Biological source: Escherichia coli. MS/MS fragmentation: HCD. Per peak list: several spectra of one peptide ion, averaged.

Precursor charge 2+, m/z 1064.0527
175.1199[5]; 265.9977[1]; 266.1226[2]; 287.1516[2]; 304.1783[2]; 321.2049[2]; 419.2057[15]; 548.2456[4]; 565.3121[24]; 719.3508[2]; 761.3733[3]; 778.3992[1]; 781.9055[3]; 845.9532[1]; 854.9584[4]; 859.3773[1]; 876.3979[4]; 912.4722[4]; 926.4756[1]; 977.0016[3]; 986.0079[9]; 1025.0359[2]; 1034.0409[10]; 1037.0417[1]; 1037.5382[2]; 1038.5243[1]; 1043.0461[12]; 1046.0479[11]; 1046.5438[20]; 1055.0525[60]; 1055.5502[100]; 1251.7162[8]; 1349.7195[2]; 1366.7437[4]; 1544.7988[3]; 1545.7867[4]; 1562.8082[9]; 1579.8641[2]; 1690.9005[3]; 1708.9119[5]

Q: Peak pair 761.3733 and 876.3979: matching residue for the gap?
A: The residue mass of aspartate (D) is 115.0269, which matches the gap of 115.0246.

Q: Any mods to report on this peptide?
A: No modification to report.

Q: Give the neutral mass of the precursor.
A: Multiplying (m/z − 1.00728) by 2 gives a neutral mass of 2126.091 Da.

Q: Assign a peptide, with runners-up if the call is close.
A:
* FRDEGRDVLLFVDNIYR, confident, 99%

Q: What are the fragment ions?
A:
mz,ion
1055.5502,prec-NH3(2+)
1055.0525,prec-H2O(2+)
565.3121,y4
419.2057,b3
1562.8082,b13
1251.7162,y10
1708.9119,y14
175.1199,y1
1366.7437,y11
876.3979,b7
1545.7867,b13-NH3
854.9584,y14(2+)
912.4722,y15(2+)
548.2456,b4
761.3733,b6
977.0016,b16(2+)
1544.7988,b13-H2O
781.9055,b13(2+)
1690.9005,y14-H2O
1579.8641,y13
1349.7195,y11-NH3
287.1516,b2-NH3
304.1783,b2
859.3773,b7-NH3
926.4756,y7
845.9532,y14-H2O(2+)